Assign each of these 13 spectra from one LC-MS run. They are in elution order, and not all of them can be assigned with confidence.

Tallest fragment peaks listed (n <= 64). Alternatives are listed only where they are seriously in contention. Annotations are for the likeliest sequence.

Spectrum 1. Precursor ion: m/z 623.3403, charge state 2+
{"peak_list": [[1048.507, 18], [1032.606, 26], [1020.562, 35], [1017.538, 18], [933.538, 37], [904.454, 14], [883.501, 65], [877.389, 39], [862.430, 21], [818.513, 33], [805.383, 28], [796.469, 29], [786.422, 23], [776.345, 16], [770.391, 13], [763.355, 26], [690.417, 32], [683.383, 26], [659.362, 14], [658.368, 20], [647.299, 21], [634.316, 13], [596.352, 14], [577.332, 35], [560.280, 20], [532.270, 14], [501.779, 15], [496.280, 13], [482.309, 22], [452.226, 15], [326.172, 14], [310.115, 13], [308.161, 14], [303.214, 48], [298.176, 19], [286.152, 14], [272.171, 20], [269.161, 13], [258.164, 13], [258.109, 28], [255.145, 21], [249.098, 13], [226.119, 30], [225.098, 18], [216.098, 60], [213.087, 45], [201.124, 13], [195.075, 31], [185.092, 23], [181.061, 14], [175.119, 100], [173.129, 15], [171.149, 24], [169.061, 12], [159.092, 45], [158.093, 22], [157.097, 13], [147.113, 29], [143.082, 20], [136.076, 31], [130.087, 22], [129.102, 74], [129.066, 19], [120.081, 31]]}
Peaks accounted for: 158.093: y1-NH3, 175.119: y1, 226.119: b2, 255.145: y2-NH3, 272.171: y2, 482.309: y4, 501.779: y9-H2O++, 596.352: y5, 683.383: y6, 796.469: y7, 883.501: y8, 1020.562: y9
Putative peptide: PQHSLSNPLPR (0.99)
Mass error: +2.8 ppm | Termini: one end was not made by the enzyme

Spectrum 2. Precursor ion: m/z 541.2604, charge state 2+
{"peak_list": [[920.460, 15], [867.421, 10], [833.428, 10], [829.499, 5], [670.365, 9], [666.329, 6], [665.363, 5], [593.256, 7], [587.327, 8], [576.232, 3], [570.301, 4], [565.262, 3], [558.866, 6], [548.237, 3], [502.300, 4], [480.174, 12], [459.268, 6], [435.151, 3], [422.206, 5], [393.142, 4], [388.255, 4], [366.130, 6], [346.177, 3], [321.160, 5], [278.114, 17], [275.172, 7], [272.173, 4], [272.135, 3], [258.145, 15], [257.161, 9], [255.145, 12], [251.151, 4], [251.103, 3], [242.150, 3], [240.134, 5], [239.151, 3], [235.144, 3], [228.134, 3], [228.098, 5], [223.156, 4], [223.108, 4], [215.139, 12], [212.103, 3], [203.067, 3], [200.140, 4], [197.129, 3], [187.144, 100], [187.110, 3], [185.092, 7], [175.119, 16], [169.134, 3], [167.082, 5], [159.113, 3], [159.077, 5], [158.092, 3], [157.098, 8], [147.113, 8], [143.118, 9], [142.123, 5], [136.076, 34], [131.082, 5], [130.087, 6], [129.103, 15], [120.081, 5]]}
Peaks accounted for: 136.076: imm(Y), 157.098: a2, 158.092: y1-NH3, 167.082: b2-H2O, 175.119: y1, 185.092: b2, 272.135: y2-NH3, 459.268: y4, 570.301: y5-NH3, 587.327: y5, 670.365: y6-CH4SO, 833.428: y7-CH4SO, 920.460: y8-CH4SO
Putative peptide: PSYM[+15.9949]QAVNR (0.80) / anything else (0.20)

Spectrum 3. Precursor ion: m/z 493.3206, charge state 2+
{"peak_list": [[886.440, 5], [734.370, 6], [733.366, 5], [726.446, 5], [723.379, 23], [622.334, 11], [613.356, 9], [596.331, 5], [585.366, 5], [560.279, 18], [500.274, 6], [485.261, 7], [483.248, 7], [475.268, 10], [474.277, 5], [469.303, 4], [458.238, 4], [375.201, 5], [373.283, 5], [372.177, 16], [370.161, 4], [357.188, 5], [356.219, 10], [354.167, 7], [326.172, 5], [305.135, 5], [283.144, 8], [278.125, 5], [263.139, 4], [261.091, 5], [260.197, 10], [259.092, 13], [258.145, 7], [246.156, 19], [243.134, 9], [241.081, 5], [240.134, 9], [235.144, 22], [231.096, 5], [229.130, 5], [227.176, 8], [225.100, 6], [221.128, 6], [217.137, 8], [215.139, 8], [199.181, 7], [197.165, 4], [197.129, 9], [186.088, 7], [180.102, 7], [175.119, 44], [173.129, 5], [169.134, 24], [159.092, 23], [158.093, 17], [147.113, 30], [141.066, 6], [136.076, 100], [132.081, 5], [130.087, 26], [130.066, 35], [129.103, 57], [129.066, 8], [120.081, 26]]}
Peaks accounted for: 129.103: y1-H2O, 130.087: y1-NH3, 147.113: y1, 240.134: b2-H2O, 258.145: b2, 260.197: y2, 370.161: b3-NH3, 373.283: y3, 483.248: b4-NH3, 500.274: b4, 585.366: a5, 596.331: b5-NH3, 613.356: b5, 726.446: b6
Putative peptide: KEEILLIK (0.80) / anything else (0.20)

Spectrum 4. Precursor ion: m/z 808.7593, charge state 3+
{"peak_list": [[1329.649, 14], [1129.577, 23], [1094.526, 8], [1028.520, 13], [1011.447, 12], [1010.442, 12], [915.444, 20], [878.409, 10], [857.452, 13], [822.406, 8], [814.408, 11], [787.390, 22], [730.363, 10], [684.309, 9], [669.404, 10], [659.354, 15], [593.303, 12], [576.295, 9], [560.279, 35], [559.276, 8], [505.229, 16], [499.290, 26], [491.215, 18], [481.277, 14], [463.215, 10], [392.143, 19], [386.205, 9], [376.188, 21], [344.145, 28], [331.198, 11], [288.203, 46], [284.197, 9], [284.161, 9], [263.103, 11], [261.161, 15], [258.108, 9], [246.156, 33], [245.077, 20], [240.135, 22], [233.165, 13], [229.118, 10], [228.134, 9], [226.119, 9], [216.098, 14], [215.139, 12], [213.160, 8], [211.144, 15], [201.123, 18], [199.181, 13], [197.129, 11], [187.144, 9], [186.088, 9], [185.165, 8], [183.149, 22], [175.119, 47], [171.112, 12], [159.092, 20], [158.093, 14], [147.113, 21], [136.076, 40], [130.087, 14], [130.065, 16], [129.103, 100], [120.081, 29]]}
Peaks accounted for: 120.081: imm(F), 158.093: y1-NH3, 175.119: y1, 246.156: y2, 258.108: b3, 386.205: b4, 481.277: b5-H2O, 499.290: b5, 593.303: y5, 730.363: y6, 787.390: y7, 915.444: y8, 1028.520: y9, 1129.577: y10
Putative peptide: AGEKIPLSQEEITLQGHAFEAR (0.99)
Mass error: +4.8 ppm | Termini: one end was not made by the enzyme

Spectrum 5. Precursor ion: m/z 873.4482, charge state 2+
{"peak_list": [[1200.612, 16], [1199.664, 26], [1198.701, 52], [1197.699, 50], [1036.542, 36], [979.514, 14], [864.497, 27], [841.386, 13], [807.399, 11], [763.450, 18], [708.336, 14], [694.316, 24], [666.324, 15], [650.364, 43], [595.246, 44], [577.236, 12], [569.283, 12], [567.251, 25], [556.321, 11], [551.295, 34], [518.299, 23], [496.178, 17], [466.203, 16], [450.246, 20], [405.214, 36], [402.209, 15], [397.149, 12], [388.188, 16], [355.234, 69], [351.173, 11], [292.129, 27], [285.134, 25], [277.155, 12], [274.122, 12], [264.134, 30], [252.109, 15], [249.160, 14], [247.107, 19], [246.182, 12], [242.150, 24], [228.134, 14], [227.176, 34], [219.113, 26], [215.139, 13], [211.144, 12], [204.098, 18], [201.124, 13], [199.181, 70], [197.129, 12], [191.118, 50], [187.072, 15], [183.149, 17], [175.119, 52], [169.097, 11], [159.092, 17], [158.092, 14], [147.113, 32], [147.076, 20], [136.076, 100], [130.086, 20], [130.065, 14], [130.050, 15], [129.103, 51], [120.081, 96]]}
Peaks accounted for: 120.081: imm(F), 130.050: y1-NH3, 136.076: imm(Y), 147.076: y1, 187.072: y2-NH3, 199.181: a2, 204.098: y2, 227.176: b2, 252.109: internal GGH, 355.234: b3, 405.214: internal IQY, 518.299: b4
Putative peptide: LIQYIVEDGGHVFAGQ (0.30) / anything else (0.70)

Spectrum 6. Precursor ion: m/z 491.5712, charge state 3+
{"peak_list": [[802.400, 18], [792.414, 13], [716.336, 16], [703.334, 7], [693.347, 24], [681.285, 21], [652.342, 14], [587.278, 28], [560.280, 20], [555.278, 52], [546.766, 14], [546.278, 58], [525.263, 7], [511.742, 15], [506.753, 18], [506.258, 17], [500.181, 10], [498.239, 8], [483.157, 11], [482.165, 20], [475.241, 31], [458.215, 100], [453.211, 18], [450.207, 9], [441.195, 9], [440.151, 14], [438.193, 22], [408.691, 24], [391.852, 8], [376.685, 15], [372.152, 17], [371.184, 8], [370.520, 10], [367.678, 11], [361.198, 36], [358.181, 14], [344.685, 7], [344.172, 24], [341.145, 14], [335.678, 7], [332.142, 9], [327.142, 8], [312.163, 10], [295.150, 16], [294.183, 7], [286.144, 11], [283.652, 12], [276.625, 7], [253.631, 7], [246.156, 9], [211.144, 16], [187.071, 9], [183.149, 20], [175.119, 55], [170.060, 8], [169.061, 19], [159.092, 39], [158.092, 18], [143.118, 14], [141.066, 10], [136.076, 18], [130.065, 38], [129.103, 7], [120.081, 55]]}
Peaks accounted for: -
Putative peptide: unknown

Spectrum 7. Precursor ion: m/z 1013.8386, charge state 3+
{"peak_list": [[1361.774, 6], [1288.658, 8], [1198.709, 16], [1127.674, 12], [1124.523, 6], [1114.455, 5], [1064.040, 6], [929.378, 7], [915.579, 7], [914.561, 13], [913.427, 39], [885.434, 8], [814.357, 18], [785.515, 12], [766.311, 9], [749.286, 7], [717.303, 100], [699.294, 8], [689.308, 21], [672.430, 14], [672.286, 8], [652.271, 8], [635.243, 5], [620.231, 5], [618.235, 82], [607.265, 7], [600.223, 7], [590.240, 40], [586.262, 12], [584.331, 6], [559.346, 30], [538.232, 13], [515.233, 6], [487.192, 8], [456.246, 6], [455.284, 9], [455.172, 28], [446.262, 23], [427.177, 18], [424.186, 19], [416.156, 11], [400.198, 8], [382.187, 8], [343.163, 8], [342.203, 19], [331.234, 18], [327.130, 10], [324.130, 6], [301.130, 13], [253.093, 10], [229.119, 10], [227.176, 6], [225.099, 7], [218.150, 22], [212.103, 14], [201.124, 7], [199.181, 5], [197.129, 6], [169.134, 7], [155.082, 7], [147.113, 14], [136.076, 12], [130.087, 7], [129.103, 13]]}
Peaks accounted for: 129.103: y1-H2O, 130.087: y1-NH3, 136.076: imm(Y), 147.113: y1, 155.082: internal PG, 169.134: internal VP-CO, 197.129: internal VP, 199.181: internal LI-CO, 201.124: y2-NH3, 212.103: internal PN, 218.150: y2, 225.099: internal DH-CO, 227.176: internal LI, 229.119: internal VE, 253.093: internal DH, 301.130: internal HY, 324.130: internal ADH, 331.234: y3, 342.203: internal VEL, 343.163: internal NVE, 400.198: internal HYV, 416.156: internal DHY, 427.177: a4, 446.262: y4, 455.172: b4, 455.284: internal VELI, 456.246: internal NVEL, 487.192: internal ADHY, 559.346: y5, 590.240: a5, 600.223: b5-H2O, 618.235: b5, 672.430: y6, 689.308: a6, 699.294: b6-H2O, 717.303: b6, 785.515: y7, 814.357: b7, 885.434: a8, 913.427: b8, 914.561: y8, 1064.040: y20++, 1124.523: b11, 1127.674: y10, 1198.709: y11, 1361.774: y12
Putative peptide: MADHYVPVPGGPNNN[+0.9840]NYANVELILDIAK (0.25) / MADHYVPVPGGPNN[+0.9840]NNYANVELILDIAK (0.25) / MADHYVPVPGGPNNNN[+0.9840]YANVELILDIAK (0.20) / MADHYVPVPGGPN[+0.9840]NNNYANVELILDIAK (0.20)

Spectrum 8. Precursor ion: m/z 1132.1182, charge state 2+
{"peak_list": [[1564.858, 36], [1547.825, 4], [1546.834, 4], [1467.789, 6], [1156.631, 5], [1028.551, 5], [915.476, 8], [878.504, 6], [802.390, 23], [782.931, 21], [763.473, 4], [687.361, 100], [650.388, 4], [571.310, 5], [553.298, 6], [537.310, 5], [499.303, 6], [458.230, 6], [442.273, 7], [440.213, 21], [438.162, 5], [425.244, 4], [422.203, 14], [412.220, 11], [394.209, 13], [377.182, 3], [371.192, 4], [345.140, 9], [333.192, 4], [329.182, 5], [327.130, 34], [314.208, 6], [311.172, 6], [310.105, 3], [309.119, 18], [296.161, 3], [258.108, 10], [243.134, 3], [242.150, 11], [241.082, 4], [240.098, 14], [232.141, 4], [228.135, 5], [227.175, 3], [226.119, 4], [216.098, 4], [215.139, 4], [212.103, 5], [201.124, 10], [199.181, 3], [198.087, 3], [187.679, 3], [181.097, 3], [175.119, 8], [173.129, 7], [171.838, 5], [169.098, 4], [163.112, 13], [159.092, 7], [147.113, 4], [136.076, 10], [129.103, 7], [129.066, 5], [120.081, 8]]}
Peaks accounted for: 173.129: internal SL-CO, 175.119: y1, 198.087: internal QS-H2O, 199.181: internal LL-CO, 201.124: internal SL, 215.139: internal TL, 216.098: internal QS, 226.119: internal QP, 227.175: internal LL, 232.141: y2, 240.098: b2-H2O, 241.082: b2-NH3, 242.150: internal LQ, 258.108: b2, 296.161: internal PPT, 311.172: internal QSL-H2O, 314.208: internal SLL, 327.130: b3-H2O, 329.182: internal QSL, 345.140: b3, 425.244: y4-NH3, 440.213: b4-H2O, 442.273: y4, 458.230: b4, 499.303: y5, 553.298: b5-H2O, 571.310: b5, 650.388: internal PPTLQL, 687.361: y7, 782.931: y15++, 802.390: y8, 915.476: y9, 1028.551: y10, 1156.631: y11, 1467.789: y14, 1546.834: y15-H2O, 1547.825: y15-NH3, 1564.858: y15
Putative peptide: EQSLLQPPTLQLLN[+0.9840]GMGPLGR (0.99)
Mass error: +7.8 ppm

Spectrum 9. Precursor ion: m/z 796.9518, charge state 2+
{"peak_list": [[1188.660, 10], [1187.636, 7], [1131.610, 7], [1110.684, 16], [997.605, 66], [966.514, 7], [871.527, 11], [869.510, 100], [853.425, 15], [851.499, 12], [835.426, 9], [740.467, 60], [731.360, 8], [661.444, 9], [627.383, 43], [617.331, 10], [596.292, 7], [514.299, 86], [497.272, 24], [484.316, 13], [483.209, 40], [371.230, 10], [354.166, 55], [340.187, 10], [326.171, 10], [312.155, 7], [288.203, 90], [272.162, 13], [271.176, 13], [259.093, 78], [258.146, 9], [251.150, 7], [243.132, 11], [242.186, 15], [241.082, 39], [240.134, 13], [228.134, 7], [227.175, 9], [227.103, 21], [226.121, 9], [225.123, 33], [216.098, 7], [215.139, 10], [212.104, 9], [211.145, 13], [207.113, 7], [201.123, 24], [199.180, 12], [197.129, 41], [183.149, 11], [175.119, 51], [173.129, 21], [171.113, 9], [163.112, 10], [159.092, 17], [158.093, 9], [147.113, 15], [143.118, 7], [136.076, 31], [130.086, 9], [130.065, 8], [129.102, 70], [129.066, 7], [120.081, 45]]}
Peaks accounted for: 158.093: y1-NH3, 175.119: y1, 183.149: internal LP-CO, 197.129: a2, 199.180: internal LL-CO, 207.113: b2-H2O, 211.145: internal LP, 215.139: internal IE-CO, 225.123: b2, 227.103: internal PE, 227.175: internal LL, 240.134: internal KE-H2O, 241.082: internal EE-H2O, 242.186: internal LK, 243.132: internal IE, 258.146: internal KE, 259.093: internal EE, 271.176: y2-NH3, 288.203: y2, 326.171: a3, 340.187: internal LPE, 354.166: b3, 371.230: internal ELK, 483.209: b4, 484.316: internal LKEL, 497.272: y4-NH3, 514.299: y4, 596.292: b5, 627.383: y5, 740.467: y6, 835.426: b7-H2O, 851.499: y7-H2O, 853.425: b7, 869.510: y7, 966.514: b8, 997.605: y8, 1110.684: y9
Putative peptide: E[-18.0106]IEELKELLPEIR (0.45) / EIE[-18.0106]ELKELLPEIR (0.25) / EIEE[-18.0106]LKELLPEIR (0.15)

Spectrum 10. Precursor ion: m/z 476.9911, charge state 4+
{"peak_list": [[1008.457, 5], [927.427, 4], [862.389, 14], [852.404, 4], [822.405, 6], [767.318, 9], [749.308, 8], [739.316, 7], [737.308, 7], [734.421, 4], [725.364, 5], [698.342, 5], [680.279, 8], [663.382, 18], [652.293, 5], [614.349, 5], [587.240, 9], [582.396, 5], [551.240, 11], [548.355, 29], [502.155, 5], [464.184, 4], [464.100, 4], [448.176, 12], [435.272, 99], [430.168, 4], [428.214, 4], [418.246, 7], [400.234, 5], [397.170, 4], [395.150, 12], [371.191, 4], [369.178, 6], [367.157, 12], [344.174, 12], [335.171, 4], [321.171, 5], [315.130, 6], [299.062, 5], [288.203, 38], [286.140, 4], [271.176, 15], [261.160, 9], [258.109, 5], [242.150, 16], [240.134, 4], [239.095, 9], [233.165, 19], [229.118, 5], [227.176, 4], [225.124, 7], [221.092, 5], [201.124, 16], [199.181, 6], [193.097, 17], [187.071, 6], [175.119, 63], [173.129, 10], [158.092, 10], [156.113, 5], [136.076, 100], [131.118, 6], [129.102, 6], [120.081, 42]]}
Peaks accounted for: 120.081: imm(F), 136.076: imm(Y), 158.092: y1-NH3, 173.129: internal SL-CO, 175.119: y1, 187.071: internal AD, 193.097: internal GY-CO, 201.124: internal SL, 221.092: internal GY, 225.124: b2-NH3, 229.118: internal VE, 233.165: internal IF-CO, 242.150: b2, 261.160: internal IF, 271.176: y2-NH3, 286.140: internal GVE, 288.203: y2, 367.157: a3, 395.150: b3, 418.246: y3-NH3, 435.272: y3, 548.355: y4, 551.240: b5, 663.382: y5, 680.279: b6, 734.421: y6, 739.316: a7, 749.308: b7-H2O, 767.318: b7, 862.389: b8-H2O, 1008.457: b10
Putative peptide: IQEGVESLAGYADIFLR and an aluminium ion in place of three protons (+23.958 Da), position not fixed by the fragments (0.90)

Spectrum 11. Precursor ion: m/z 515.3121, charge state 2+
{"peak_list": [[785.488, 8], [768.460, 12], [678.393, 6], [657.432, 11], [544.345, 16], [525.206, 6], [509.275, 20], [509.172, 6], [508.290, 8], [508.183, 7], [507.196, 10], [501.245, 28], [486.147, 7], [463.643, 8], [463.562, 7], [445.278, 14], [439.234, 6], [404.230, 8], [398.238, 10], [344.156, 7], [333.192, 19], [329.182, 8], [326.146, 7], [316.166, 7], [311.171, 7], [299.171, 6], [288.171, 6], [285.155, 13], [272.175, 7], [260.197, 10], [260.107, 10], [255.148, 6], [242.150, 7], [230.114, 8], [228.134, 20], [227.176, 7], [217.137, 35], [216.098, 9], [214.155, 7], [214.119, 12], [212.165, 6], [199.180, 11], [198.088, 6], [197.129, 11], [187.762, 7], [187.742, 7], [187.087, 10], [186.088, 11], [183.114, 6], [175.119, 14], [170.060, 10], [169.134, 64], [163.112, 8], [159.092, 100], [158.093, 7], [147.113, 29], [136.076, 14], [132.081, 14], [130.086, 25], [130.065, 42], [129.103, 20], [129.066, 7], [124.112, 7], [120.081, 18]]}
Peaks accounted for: 129.103: y1-H2O, 130.086: y1-NH3, 147.113: y1, 217.137: a2, 260.197: y2, 445.278: y4, 544.345: y5, 657.432: y6, 768.460: y7-NH3, 785.488: y7
Putative peptide: IMQIVNALK (0.99)
Mass error: +4.3 ppm | Termini: one end was not made by the enzyme

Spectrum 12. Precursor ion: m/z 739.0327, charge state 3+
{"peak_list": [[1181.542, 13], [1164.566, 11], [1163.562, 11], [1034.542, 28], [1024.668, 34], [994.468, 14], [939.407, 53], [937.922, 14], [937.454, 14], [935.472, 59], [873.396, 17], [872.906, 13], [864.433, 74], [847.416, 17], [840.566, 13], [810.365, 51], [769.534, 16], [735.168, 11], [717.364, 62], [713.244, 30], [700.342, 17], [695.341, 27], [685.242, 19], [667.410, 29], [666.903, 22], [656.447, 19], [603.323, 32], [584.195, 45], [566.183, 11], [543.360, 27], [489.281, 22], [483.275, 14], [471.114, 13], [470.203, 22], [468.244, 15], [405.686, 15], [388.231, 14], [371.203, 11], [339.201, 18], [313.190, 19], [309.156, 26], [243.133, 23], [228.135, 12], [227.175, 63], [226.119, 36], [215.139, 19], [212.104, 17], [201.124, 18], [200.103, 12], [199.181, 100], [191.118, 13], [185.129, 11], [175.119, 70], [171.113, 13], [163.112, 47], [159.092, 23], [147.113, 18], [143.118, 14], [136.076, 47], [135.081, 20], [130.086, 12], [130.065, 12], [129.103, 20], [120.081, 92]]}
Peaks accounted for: 120.081: imm(F), 143.118: internal VA-CO, 171.113: internal VA, 175.119: y1, 199.181: a2, 215.139: internal EL-CO, 227.175: b2, 243.133: internal EL, 371.203: y3-NH3, 388.231: y3, 468.244: y8++, 471.114: internal E[+23.9581]AMD, 489.281: y4, 603.323: y5, 695.341: b6, 700.342: y6-NH3, 717.364: y6, 810.365: b7, 847.416: y7-NH3, 864.433: y7, 935.472: y8, 939.407: b8, 1034.542: y9, 1181.542: b10
Putative peptide: LLLEAMDELEVAFNNTNVR, carrying an aluminium ion in place of three protons (+23.958 Da) at an undetermined site (0.90)

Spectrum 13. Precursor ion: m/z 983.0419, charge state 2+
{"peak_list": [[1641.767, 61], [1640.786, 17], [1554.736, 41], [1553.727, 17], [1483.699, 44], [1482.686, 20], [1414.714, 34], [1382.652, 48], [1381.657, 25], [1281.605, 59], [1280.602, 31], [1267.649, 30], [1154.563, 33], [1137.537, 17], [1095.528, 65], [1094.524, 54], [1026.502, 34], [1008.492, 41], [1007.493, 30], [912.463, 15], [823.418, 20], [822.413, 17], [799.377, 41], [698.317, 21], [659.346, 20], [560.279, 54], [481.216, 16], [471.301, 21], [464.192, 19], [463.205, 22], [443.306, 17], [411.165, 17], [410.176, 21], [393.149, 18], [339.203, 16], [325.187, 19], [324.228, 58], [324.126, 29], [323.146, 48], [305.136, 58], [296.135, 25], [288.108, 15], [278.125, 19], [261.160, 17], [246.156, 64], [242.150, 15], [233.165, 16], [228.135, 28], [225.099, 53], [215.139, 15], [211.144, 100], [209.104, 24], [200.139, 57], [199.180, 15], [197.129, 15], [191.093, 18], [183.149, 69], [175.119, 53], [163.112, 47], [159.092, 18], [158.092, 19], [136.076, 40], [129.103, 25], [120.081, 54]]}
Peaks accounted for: 120.081: imm(F), 158.092: y1-NH3, 175.119: y1, 200.139: a2, 228.135: b2, 324.228: internal IPL, 325.187: b3, 410.176: internal FM[+31.9898]V, 799.377: y7, 912.463: y8, 1008.492: y9-H2O, 1026.502: y9, 1137.537: y10-NH3, 1154.563: y10, 1267.649: y11, 1414.714: y12
Putative peptide: NIPLLFLQNITGFM[+31.9898]VGR (0.85) / anything else (0.15)
Mass error: +7.1 ppm

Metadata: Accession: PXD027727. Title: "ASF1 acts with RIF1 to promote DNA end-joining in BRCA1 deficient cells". Material from Homo sapiens was analysed. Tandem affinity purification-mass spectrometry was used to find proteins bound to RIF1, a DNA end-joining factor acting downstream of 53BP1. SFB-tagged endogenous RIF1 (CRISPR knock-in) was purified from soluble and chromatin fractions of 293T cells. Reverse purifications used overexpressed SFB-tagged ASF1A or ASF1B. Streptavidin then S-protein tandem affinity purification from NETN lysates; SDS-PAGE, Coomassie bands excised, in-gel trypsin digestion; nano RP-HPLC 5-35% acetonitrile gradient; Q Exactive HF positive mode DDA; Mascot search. Experimental condition: strain: HEK293T; material: cells; genotype: overexpression of SFB-tagged ASF1A; treatment: bait: SFB-ASF1A; extract: tandem affinity purification. Peptides were produced with trypsin as the protease. Spectra were recorded on Q Exactive HF using HCD fragmentation.